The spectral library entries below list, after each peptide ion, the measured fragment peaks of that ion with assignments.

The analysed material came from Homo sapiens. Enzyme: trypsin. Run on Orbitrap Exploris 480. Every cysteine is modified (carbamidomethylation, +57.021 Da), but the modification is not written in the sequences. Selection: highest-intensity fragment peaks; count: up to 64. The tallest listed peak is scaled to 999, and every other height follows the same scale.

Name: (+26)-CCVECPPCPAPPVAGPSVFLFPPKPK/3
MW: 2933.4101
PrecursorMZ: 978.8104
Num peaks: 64
120.081 182 immonium F
130.073 55
136.076 56
141.100 66
147.111 54 y1
159.090 130
167.094 60
169.104 104
186.120 72
199.114 62
212.136 82
227.108 93
244.151 90
256.088 86
262.118 91
294.180 85 internal PPV
323.207 161 internal PPK
327.150 90
340.173 75
347.086 109 b2
355.144 207 internal CPP
365.218 95 internal APPV
385.184 75
442.207 59
446.153 119 b3
459.232 102
473.210 69
487.223 70
490.263 83
495.239 95
504.257 452
523.234 356 internal PPCPA
566.366 350 y5
575.198 176 b4
605.295 151
609.788 62
644.222 83
666.328 98
683.275 63
713.436 59 y6
718.365 114
735.253 349
790.963 58 y15(2+)
839.491 934 y16(2+)
847.947 224
850.420 622
955.997 110
962.500 158
968.483 54
973.581 65 y8
992.475 61
1091.547 56
1100.605 459 y21(2+)
1109.570 314
1112.619 130
1208.638 108
1256.742 83 y11
1313.765 136 y12
1355.705 86
1384.801 102 y13
1434.740 75
1452.757 999
1580.922 135 y15
1677.976 261 y16
P(correct): 90%